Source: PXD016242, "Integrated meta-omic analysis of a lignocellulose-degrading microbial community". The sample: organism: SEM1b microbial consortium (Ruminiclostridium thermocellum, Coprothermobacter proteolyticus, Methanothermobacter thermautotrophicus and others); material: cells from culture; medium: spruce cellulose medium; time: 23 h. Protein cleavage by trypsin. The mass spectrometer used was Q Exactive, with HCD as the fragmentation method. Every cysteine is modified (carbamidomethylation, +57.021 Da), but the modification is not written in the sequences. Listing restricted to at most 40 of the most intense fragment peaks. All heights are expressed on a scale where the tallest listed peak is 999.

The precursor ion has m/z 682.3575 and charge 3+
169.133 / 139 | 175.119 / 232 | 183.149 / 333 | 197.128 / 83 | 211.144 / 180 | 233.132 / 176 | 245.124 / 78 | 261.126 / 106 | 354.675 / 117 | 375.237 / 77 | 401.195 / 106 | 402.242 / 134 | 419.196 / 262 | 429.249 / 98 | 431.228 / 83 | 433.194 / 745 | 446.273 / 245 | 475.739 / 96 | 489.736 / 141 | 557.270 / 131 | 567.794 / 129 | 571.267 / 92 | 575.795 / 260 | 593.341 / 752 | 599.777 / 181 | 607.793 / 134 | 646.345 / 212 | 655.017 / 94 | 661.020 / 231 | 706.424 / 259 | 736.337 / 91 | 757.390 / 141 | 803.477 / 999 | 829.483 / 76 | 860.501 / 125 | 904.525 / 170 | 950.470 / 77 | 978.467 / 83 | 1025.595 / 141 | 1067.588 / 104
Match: M[+15.9949]LNLPLELYTPIFAISR plus a potassium ion in place of a proton (+37.956 Da), site not determined, fairly confident
Protein match: Citrate synthase (Cthe_3027, A3DJU4) | Location: 401-417 | Observed mass: 2044.051 Da
Identified fragments: y1 = 175.119, int(LP-CO) = 183.149, b2-CH4SO = 197.128, int(LP) = 211.144, a2 = 233.132, y2-NH3 = 245.124, b2 = 261.126, y3 = 375.237, y7^2 = 402.242, y4-NH3 = 429.249, y4 = 446.273, y5 = 593.341, parent-CH4SO^3 = 661.020, y6 = 706.424, y7 = 803.477, y8 = 904.525, b8 = 978.467, y9 = 1067.588